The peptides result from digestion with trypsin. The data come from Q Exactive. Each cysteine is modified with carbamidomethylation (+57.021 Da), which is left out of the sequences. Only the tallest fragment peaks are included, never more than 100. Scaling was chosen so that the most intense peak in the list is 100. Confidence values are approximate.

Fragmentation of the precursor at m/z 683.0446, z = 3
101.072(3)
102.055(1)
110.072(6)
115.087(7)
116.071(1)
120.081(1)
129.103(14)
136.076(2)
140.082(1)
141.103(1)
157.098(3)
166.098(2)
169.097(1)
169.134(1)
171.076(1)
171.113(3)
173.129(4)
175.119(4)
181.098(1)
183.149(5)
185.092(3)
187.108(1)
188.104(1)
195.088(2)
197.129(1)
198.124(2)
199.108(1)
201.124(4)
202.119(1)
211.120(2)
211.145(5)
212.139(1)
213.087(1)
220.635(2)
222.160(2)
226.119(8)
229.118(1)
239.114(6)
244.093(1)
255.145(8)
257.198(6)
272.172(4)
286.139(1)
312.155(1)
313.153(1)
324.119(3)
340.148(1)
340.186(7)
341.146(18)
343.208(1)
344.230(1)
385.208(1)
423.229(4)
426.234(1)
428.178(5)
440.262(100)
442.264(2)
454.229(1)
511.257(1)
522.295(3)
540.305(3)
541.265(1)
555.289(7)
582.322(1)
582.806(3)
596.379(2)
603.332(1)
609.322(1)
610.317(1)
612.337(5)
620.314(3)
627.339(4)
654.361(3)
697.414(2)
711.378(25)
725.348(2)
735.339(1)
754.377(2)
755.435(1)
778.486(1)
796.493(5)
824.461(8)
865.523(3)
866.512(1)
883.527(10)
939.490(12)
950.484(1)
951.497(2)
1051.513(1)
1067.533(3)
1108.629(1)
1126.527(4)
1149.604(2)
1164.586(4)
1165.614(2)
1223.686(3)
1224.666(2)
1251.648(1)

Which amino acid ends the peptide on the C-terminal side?
Arginine, i.e. R.

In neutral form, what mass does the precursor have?
2046.112 Da, the result of (m/z minus 1.00728) times 3.

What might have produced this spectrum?
KKPLETVSPQDLGVDPAPR
How sure: near certain

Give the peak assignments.
* 175.119 = y1
* 272.172 = y2
* 343.208 = y3
* 440.262 = y4
* 220.635 = y4++
* 555.289 = y5
* 654.361 = y6
* 711.378 = y7
* 824.461 = y8
* 939.490 = y9
* 582.806 = y11++
* 257.198 = b2
* 129.103 = b2++
* 596.379 = b5
* 796.493 = b7
* 883.527 = b8
* 442.264 = b8++
* 1108.629 = b10
* 612.337 = b11++
* 255.145 = y2-NH3
* 951.497 = y18-NH3++
* 778.486 = b7-H2O
* 865.523 = b8-H2O
* 603.332 = b11-H2O++
* 141.103 = PA-CO internal
* 157.098 = GV internal
* 169.097 = PA internal
* 171.113 = LG internal
* 173.129 = TV-CO internal
* 183.149 = PL-CO internal
* 185.092 = SP internal
* 187.108 = VS internal
* 198.124 = PQ-CO internal
* 201.124 = TV internal
* 211.145 = PL internal
* 213.087 = DP internal
* 226.119 = PQ internal
* 229.118 = DL internal
* 244.093 = QD internal
* 286.139 = DLG internal
* 312.155 = VDP internal
* 313.153 = SPQ internal
* 340.186 = PLE internal
* 341.146 = PQD internal
* 385.208 = TVSP internal
* 428.178 = SPQD internal
* 454.229 = PQDL internal
* 540.305 = PLETV internal
* 610.317 = PQDLGV internal
* 627.339 = PLETVS internal
* 101.072 = imm. Q
* 102.055 = imm. E

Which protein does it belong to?
Electron transfer flavoprotein subunit beta (etfB_4, A0ABR4R9K4), residues 196 to 214; it is shared, with other genes numbering 1.

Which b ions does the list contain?
b2, b5, b7, b8, b10 and b11.

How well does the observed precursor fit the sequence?
m/z calculated: 683.0443. Resulting error: +0.5 ppm.

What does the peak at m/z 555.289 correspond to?
m/z 555.289 is identified as y5, representing the last 5 residues (DPAPR), charge 1+.